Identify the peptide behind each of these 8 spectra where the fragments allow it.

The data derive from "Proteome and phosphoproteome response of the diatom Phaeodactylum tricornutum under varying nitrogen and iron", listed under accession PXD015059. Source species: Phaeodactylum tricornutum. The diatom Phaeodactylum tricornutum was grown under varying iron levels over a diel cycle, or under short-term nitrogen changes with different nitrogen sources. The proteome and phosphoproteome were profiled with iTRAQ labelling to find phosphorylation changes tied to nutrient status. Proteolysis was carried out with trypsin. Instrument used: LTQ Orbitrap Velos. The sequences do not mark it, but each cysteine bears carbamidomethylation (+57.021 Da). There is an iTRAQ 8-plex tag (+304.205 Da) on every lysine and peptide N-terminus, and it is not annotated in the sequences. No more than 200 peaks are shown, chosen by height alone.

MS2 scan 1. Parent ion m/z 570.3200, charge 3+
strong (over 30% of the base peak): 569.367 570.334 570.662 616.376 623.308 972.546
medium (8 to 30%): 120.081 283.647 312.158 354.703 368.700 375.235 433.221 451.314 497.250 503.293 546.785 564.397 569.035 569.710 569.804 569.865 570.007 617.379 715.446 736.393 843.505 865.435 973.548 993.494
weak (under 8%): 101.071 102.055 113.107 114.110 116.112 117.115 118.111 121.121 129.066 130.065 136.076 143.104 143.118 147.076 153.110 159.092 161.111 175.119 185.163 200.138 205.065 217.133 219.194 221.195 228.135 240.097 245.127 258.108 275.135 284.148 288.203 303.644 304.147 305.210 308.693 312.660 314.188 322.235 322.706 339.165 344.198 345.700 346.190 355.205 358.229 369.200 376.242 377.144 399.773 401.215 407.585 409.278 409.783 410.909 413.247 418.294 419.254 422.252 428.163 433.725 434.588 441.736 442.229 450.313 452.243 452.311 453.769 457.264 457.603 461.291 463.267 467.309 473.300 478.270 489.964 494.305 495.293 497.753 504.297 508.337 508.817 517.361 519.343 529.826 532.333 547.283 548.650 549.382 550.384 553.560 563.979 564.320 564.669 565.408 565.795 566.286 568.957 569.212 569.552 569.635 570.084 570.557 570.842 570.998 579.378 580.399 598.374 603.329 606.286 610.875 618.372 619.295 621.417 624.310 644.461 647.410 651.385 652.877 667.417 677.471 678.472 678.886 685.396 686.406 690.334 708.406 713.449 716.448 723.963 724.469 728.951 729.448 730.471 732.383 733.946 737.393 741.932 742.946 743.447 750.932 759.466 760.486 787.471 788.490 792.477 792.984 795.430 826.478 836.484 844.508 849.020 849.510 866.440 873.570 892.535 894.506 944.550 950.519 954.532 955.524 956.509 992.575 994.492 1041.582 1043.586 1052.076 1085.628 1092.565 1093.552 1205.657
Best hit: NM(ox)GIEQVLQSIR with an M+1 precursor, 0.99
Formula: C65[13C]7H126N21[15N]O23S
Neutral mass: 1707.938 Da (M+1 peak)
Peak labels: y5 (616.376); y8 (972.546); b3 (623.308); b4 (736.393); y4 (503.293); y7 (843.505); y6 (715.446); y8 M+1 (973.548); b6 (993.494); y3 (375.235); b5 (865.435); y5 M+1 (617.379); b2 (566.286); y7 M+1 (844.508); b1 (419.254); y6 M+1 (716.448); b4 M+1 (737.393); internal EQ (258.108); b3 M+1 (624.310); b7 (1092.565); b6 M+1 (994.492); y1 (175.119); y8-NH3 (955.524); y5++ (308.693); intact tag (305.210); Q immonium (101.071); internal EQ-H2O (240.097); y8-H2O (954.532); y4 M+1 (504.297); b5 M+1 (866.440); y7-NH3 (826.478); reporter (121.121); reporter (113.107); E immonium (102.055); y7-H2O++ (413.247); y8-NH3++ (478.270); y7++ (422.252); y2 (288.203); reporter (118.111); reporter (117.115); internal QV-CO (200.138); b8 (1205.657); prec-H2O+++ (563.979); reporter (116.112); internal QV (228.135); y3 M+1 (376.242); y6++ (358.229); prec-CH4SO+++ (548.650); y5-H2O (598.374); b3-NH3 (606.286); reporter (114.110); y9 (1085.628); internal M(ox)G (205.065)

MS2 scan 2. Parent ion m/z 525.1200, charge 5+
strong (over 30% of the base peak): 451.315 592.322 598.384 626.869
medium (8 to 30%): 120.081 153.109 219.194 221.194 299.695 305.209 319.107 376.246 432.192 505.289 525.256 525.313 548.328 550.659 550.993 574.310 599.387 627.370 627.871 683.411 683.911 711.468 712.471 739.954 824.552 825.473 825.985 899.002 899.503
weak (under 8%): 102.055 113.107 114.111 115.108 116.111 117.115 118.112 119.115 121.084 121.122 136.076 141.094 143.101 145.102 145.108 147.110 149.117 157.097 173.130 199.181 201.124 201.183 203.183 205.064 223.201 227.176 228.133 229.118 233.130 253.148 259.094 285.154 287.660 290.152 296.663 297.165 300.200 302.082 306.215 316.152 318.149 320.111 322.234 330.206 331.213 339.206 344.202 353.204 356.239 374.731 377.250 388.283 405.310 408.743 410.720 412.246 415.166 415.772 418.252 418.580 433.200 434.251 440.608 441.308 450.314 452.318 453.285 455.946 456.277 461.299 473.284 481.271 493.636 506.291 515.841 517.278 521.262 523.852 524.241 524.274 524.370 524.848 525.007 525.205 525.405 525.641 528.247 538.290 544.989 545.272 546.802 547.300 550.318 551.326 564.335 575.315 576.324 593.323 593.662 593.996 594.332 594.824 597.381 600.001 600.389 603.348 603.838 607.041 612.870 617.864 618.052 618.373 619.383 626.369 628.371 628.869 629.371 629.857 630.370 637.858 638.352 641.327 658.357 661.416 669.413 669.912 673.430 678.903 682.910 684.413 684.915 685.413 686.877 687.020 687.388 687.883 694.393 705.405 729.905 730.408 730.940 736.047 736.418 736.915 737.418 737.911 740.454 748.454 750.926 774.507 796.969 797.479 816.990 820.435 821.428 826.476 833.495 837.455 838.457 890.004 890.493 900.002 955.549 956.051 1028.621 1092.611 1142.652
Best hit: AESIDKILNGM(ox)ILFK with an M+1 precursor, 0.95
Formula: C98[13C]21H202N27[15N]3O32S
Neutral mass: 2620.564 Da (M+1 peak)
Peak labels: y2 (598.384); b6++ (626.869); y1 (451.315); b3 (592.322); b6++ M+1 (627.370); y3 (711.468); b7++ (683.411); y2 M+1 (599.387); intact tag (305.209); b1 (376.246); b2 (505.289); b11++ (899.002); b3-H2O (574.310); b7++ M+1 (683.911); b11++ M+1 (899.503); internal NGM(ox) (319.107); internal LNGM(ox) (432.192); y2++ (299.695); b6++ M+2 (627.871); y4 (824.552); y3 M+1 (712.471); b8++ (739.954); reporter (121.122); reporter (119.115); b3 M+1 (593.323); b8++ M+1 (740.454); reporter (113.107); b11++ M+2 (900.002); y1 M+1 (452.318); internal IDK (661.416); reporter (117.115); b4 (705.405); reporter (116.111); reporter (114.111); reporter (118.112); internal GM(ox) (205.064); b7++ M+2 (684.413); b5 (820.435); b3-H2O M+1 (575.315); b12++ (955.549); b6++ M+3 (628.371); b3 M+2 (594.332); E immonium (102.055); b4-H2O (687.388); y2 M+2 (600.389); internal IL (227.176); b2 M+1 (506.291); b6-H2O++ (617.864); internal GM(ox)I (318.149); b7++ M+3 (684.915); b11-NH3++ (890.493); y2++ M+1 (300.200); b12++ M+1 (956.051); b1 M+1 (377.250); reporter (115.108); internal ID (229.118); internal LNG (285.154); internal SI (201.124); b9++ (796.969); y7 (1142.652); internal IL-CO (199.181); internal NGM(ox) M+1 (320.111); y3++ (356.239); intact tag M+1 (306.215); b11-H2O++ (890.004); internal LN (228.133); b8-H2O++ (730.940)

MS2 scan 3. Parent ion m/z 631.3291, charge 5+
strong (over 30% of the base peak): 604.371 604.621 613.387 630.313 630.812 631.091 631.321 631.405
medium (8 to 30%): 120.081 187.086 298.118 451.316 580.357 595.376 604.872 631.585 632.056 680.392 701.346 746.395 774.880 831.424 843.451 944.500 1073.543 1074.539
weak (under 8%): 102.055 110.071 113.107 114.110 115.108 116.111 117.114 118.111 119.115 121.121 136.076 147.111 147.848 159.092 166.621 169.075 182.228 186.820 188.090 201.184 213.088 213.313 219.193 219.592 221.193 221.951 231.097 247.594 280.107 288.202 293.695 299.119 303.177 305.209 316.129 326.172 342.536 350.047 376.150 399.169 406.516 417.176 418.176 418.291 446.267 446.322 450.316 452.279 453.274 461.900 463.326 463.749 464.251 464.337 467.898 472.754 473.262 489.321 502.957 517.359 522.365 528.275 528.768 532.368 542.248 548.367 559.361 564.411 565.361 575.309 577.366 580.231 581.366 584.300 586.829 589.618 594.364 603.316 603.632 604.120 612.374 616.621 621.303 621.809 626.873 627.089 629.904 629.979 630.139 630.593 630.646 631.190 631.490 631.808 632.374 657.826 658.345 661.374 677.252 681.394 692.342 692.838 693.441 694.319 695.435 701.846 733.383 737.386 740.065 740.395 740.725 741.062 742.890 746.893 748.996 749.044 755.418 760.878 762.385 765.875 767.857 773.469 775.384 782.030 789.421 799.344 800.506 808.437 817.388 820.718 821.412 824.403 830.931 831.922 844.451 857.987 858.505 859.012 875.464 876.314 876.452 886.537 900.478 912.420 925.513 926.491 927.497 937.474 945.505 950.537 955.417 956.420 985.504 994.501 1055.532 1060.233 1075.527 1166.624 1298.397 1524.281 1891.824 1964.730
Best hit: M(ox)RLTQGCFSFLPDLTDQQ(deam)IEK, 0.45; alternatively M(ox)RLTQGCFSFLPDLTDQ(deam)QIEK, 0.45
Neutral mass: 3151.609 Da
Peak labels (top candidate): b10++ (774.880); y15++ (1073.543); b11++ (831.424); y10++ (746.395); y1 (451.316); b9++ (701.346); y2 (580.357); b9-H2O++ (692.342); b10-H2O++ (765.875); b10++ M+1 (775.384); E immonium (102.055); y10++ M+1 (746.893); b11++ M+1 (831.922); b9++ M+1 (701.846); b8++ (657.826); intact tag (305.209); reporter (119.115); y3 (693.441); reporter (121.121); internal PDLTD (542.248); b7++ (584.300); b9-H2O++ M+1 (692.838); reporter (116.111); y10-H2O++ (737.386); b13++ (937.474); reporter (117.114); reporter (118.111); reporter (114.110); reporter (113.107); internal LPD (326.172); b5 (950.537); reporter (115.108); y7-NH3++ (575.309); b5-CH4SO (886.537); y7 (1166.624); b14-NH3++ (985.504)

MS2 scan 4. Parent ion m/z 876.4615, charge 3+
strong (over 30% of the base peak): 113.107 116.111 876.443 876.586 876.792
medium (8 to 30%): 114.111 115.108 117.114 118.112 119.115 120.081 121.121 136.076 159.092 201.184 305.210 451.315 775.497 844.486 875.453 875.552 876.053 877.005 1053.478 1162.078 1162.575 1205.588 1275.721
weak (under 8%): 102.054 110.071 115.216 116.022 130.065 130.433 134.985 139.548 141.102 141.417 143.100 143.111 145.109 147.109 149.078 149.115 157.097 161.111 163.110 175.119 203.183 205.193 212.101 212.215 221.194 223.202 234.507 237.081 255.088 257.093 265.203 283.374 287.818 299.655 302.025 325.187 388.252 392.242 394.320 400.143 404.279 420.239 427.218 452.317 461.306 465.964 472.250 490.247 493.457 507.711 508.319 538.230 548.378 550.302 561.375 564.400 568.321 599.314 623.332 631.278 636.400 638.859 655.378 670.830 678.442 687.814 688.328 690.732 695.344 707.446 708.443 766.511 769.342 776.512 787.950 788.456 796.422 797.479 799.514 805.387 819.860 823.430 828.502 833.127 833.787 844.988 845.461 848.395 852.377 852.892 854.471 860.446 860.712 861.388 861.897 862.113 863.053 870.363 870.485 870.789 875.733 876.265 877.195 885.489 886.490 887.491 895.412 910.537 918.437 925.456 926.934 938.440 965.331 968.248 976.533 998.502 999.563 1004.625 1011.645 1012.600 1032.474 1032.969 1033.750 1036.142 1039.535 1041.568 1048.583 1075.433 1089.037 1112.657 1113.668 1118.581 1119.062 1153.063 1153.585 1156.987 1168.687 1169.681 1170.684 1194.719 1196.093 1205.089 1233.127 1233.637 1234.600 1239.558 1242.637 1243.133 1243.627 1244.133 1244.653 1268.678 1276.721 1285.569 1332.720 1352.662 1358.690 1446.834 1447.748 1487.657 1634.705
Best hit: none found
Neutral mass: 2626.363 Da

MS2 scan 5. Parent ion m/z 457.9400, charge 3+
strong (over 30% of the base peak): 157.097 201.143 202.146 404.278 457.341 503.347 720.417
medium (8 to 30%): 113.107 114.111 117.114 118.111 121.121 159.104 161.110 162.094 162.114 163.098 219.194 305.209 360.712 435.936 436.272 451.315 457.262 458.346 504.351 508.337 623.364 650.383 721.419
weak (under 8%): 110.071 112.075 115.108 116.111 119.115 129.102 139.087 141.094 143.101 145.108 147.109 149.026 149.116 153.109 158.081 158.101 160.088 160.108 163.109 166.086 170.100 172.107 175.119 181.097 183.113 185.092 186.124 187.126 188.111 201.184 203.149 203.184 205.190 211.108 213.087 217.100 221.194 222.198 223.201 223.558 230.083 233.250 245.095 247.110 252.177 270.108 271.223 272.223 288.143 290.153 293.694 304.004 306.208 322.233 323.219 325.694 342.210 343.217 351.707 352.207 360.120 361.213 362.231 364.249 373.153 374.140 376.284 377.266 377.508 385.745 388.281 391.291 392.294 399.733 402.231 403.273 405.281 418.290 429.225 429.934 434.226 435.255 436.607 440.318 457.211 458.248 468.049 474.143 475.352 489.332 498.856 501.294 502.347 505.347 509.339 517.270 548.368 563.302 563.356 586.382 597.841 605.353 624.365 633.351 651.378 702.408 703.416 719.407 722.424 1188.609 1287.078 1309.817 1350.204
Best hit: VVM(ox)PDGK with an M+2 precursor, 0.99
Formula: C46[13C]14H104N14[15N]2O17S
Neutral mass: 1370.798 Da (M+2 peak)
Peak labels: b2 (503.347); b1 (404.278); y4 (720.417); y2 (508.337); prec-CH4SO+++ (435.936); reporter (118.111); y3 (623.364); reporter (117.114); reporter (114.111); y4++ (360.712); reporter (113.107); b2 M+1 (504.351); intact tag (305.209); reporter (121.121); prec-CH4SO+++ M+1 (436.272); y4 M+1 (721.419); b3 (650.383); y1 (451.315); b1 M+1 (405.281); reporter (119.115); reporter (116.111); reporter (115.108); a1 (376.284); y4-H2O (702.408); y4++ M+1 (361.213); y2 M+1 (509.339); b3-CH4SO (586.382); y3 M+1 (624.365); a2 (475.352); y5-CH4SO++ (402.231); y4-H2O++ (351.707); prec-CH4SO+++ M+2 (436.607); y3-H2O (605.353); y4 M+2 (722.424); internal PDG (270.108); y4-H2O M+1 (703.416); y5++ (434.226); internal M(ox)PD (360.120); y4-H2O++ M+1 (352.207)

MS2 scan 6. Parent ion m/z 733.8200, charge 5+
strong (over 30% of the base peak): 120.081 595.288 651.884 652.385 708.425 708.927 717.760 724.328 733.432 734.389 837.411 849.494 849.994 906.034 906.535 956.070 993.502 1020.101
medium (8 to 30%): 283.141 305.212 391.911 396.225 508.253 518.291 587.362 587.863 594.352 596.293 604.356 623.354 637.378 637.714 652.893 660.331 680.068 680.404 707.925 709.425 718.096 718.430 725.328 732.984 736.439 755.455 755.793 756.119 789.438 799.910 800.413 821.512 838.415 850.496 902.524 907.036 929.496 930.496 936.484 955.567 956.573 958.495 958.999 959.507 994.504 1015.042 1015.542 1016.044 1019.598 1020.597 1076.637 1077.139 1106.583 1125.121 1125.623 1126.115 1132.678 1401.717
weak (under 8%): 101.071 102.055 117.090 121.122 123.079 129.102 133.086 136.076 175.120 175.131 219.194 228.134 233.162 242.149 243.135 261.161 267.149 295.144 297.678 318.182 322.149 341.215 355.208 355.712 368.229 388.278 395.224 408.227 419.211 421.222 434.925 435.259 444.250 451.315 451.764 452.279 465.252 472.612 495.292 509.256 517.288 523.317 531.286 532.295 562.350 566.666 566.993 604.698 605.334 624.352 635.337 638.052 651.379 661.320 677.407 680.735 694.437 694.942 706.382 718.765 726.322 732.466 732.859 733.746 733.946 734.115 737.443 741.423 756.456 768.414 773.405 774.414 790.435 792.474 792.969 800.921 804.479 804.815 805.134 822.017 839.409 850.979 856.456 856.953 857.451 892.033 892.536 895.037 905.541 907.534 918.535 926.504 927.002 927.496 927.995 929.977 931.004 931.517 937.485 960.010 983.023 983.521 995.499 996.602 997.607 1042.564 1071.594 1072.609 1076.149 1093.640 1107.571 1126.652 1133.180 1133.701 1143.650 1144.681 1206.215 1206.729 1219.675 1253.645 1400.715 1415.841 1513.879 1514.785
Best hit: FAAFKEIPAGGLVQLLFFIGVLESSVM(ox)R with an M+1 precursor, 0.98
Formula: C159[13C]14H275N39[15N]2O43S
Neutral mass: 3664.064 Da (M+1 peak)
Peak labels: b7++ (708.425); b6++ (651.884); b7++ M+1 (708.927); b12++ (906.034); b6++ M+1 (652.385); b12++ M+1 (906.535); y6 (724.328); b11++ (849.494); y9 (993.502); y5 (595.288); b11++ M+1 (849.994); y7 (837.411); b14++ M+1 (1020.101); b13++ M+1 (956.070); b13++ (955.567); y9 M+1 (994.504); b12++ M+2 (907.036); y21++ M+1 (1125.623); b7++ M+2 (709.425); b14++ (1019.598); b3 (594.352); y6 M+1 (725.328); b5++ (587.362); y4 (508.253); b11++ M+2 (850.496); y5 M+1 (596.293); b13++ M+2 (956.573); y21++ M+2 (1126.115); y7 M+1 (838.415); y6-CH4SO (660.331); y10 (1106.583); b14++ M+2 (1020.597); y21++ (1125.121); b5++ M+1 (587.863); y8 (936.484); intact tag (305.212); y9-CH4SO M+1 (930.496); y12 M+1 (1401.717); b16++ (1132.678); y9-CH4SO (929.496); internal PAGGL (396.225); internal PAGG (283.141); b16++ M+1 (1133.180); y7++ (419.211); y11 (1253.645); b2 (523.317); b15++ (1076.149); y9 M+2 (995.499); Q immonium (101.071); internal VQ (228.134); y5-CH4SO (531.286); y12 (1400.715); internal EI (243.135); internal LF-CO (233.162); E immonium (102.055); b1 (452.279); b9++ M+1 (792.969); y3 (421.222); b9++ (792.474); internal LF (261.161); y27+++ (1071.594); internal QL (242.149); internal PAGGLV (495.292); internal KE (562.350); internal FF (295.144); internal FF-CO (267.149); b7 (1415.841); internal FIG (318.182); y2 (322.149); y1 (175.120); b12++ M+3 (907.534); y4 M+1 (509.256); b17++ (1206.215); y8 M+1 (937.485); internal LVQ (341.215); reporter (121.122); b4 (741.423); internal LFF (408.227)

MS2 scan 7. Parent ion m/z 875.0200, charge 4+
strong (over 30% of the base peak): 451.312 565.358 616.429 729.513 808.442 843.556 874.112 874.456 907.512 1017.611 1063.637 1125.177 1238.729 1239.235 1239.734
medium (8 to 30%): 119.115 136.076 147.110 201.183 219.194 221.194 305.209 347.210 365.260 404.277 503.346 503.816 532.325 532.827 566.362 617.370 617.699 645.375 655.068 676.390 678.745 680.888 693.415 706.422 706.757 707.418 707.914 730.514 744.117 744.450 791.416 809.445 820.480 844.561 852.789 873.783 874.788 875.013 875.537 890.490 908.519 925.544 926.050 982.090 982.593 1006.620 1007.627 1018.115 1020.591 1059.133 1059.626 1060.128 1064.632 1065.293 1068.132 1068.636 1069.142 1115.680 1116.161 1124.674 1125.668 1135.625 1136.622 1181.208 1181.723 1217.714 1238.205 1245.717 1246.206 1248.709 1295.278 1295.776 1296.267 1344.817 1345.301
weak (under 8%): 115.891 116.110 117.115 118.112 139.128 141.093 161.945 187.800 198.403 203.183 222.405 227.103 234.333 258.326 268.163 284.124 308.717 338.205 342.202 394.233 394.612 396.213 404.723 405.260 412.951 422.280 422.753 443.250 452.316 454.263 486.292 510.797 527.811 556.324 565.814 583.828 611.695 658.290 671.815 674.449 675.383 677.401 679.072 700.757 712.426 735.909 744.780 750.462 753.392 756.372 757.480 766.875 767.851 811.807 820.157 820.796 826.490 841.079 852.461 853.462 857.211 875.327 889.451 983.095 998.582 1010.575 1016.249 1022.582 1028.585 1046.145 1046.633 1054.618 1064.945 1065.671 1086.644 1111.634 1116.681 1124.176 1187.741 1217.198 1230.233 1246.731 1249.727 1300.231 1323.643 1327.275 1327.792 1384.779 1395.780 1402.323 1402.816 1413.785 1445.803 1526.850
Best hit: VVLINYGPEAGKLATIIDIVDQNK with an M+1 precursor, 0.99
Formula: C138[13C]21H267N38[15N]3O45
Neutral mass: 3496.051 Da (M+1 peak)
Peak labels: y4 (808.442); b18++ M+1 (1239.235); b18++ (1238.729); y5 (907.512); y2 (565.358); b5 (843.556); b7 (1063.637); b18++ M+2 (1239.734); y1 (451.312); b3 (616.429); b4 (729.513); b14++ (1017.611); b16++ M+1 (1125.177); Y immonium (136.076); b15++ M+1 (1068.636); b19++ M+1 (1295.776); y3 (693.415); b15-H2O++ (1059.133); b6 (1006.620); b15++ (1068.132); b7 M+1 (1064.632); b16++ (1124.674); b14++ M+1 (1018.115); b12++ (925.544); b19++ (1295.278); y7 (1135.625); y4 M+1 (809.445); y3-NH3 (676.390); b15-H2O++ M+1 (1059.626); b13++ (982.090); b2 (503.346); y5 M+1 (908.519); y4-NH3 (791.416); y8 (1248.709); b1 (404.277); b12++ M+1 (926.050); b15++ M+2 (1069.142); b5 M+1 (844.561); b13++ M+1 (982.593); y6 (1020.591); b15-H2O++ M+2 (1060.128); intact tag (305.209); reporter (119.115); y7 M+1 (1136.622); b19++ M+2 (1296.267); b16-NH3++ (1116.161); b17++ (1181.208); b20++ (1344.817); b16-H2O++ (1115.680); b4 M+1 (730.514); y2 M+1 (566.362); b6 M+1 (1007.627); y5-NH3 (890.490); y18++ (1245.717); y3++ (347.210); reporter (118.112); internal PE (227.103); reporter (117.115); b21++ M+1 (1402.816); internal GPE (284.124); internal TIID (443.250); y22+++ (998.582); internal IID (342.202); y17++ (1217.198); b18-NH3++ (1230.233); y5++ (454.263); y1 M+1 (452.316); b21++ (1402.323); y6++ (510.797); b13++ M+2 (983.095); internal AGKL (674.449); y4-NH3++ (396.213); y4++ (404.723); y10-NH3 (1445.803); y17+++ (811.807); reporter (116.110)

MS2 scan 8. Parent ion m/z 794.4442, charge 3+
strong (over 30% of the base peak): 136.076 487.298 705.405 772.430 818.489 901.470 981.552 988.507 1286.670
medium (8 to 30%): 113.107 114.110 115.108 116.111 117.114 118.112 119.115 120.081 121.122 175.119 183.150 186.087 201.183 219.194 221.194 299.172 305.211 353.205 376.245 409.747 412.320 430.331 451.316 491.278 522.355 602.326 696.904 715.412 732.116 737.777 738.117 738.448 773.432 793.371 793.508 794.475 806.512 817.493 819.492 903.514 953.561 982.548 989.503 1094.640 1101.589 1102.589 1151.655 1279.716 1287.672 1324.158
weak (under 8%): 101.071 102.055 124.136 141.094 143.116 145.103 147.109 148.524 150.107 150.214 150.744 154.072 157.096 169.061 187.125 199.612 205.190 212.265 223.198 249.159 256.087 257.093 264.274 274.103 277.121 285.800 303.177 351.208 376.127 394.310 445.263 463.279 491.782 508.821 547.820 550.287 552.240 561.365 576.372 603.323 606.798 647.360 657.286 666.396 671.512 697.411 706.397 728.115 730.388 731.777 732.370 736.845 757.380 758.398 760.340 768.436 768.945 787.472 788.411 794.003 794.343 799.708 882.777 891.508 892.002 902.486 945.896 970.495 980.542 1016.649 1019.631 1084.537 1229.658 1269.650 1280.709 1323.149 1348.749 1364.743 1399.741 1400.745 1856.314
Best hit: ASLELYIGQLSEGIDALQR with an M+1 precursor, 0.99
Formula: C98[13C]7H174N27[15N]O34
Neutral mass: 2380.311 Da (M+1 peak)
Peak labels: b5 (818.489); b6 (981.552); y9 (988.507); Y immonium (136.076); b4 (705.405); y7 (772.430); y12 (1286.670); y8 (901.470); y4 (487.298); y10 (1101.589); y9 M+1 (989.503); y5 (602.326); b6 M+1 (982.548); b7 (1094.640); reporter (121.122); reporter (117.114); y1 (175.119); reporter (116.111); b5 M+1 (819.492); y12 M+1 (1287.672); y7 M+1 (773.432); internal GQ (186.087); b9 (1279.716); b8 (1151.655); internal IGQ (299.172); reporter (113.107); reporter (119.115); y10 M+1 (1102.589); reporter (118.112); reporter (115.108); a6 (953.561); reporter (114.110); y6 (715.412); b1 (376.245); intact tag (305.211); E immonium (102.055); b2 (463.279); y13 (1399.741); y2 (303.177); b3 (576.372); Q immonium (101.071); y11 (1229.658); b9 M+1 (1280.709); y12-NH3 (1269.650); y9-H2O (970.495); b2-H2O (445.263); internal SEG (274.103); y13 M+1 (1400.745)